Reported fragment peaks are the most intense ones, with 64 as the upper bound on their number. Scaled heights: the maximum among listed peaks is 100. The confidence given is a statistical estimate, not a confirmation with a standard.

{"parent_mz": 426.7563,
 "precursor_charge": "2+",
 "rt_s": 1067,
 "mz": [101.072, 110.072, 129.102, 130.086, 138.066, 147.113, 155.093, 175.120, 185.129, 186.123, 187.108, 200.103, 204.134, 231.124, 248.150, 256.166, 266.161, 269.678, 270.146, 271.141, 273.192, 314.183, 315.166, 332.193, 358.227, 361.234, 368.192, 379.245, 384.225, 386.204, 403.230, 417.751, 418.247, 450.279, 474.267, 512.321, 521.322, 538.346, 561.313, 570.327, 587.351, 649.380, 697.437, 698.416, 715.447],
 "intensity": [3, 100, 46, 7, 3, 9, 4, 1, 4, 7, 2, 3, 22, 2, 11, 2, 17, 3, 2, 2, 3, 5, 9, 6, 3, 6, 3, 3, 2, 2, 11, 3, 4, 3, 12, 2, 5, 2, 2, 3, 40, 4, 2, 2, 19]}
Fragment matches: 147.113 -> y1 +K, 204.134 -> y2 +G, 332.193 -> y3 +Q, 403.230 -> y4 +A, 474.267 -> y5 +A, 587.351 -> y6 +L, 715.447 -> y7 +K, 358.227 -> y7++, 266.161 -> b2 +HK, 379.245 -> b3 +L, 450.279 -> b4 +A, 521.322 -> b5 +A, 649.380 -> b6 +Q, 129.102 -> y1-H2O, 130.086 -> y1-NH3, 186.123 -> y2-H2O, 187.108 -> y2-NH3, 314.183 -> y3-H2O, 315.166 -> y3-NH3, 386.204 -> y4-NH3, 570.327 -> y6-NH3, 698.416 -> y7-NH3, 248.150 -> b2-H2O, 361.234 -> b3-H2O, 417.751 -> precursor-H2O++, 418.247 -> precursor-NH3++, 185.129 -> int(LA), 200.103 -> int(AQ), 256.166 -> int(LAA), 271.141 -> int(AAQ), 384.225 -> int(LAAQ), 101.072 -> imm(Q), 110.072 -> imm(H)
Possible peptides:
* HKLAAQGK 0.99
Modifications: none; Monoisotopic mass: 851.4977 Da; Precursor mass error: +0.4 ppm; Intensity explained: 93%; Backbone bonds with an ion: 7 of 7; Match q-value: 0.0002; Protein match: Glycine amidinotransferase, mitochondrial (GATM, P50440); Protein positions: 236-243; Observed mass: 851.498 Da

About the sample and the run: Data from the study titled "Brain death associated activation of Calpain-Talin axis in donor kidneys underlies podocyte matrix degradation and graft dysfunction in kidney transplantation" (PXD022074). Source species: Homo sapiens. Conditions of this sample: run type: fraction series; material: kidney cortex biopsy, pooled; fraction: gel slice 14. Cleaved with trypsin. MS instrument: Q Exactive HF.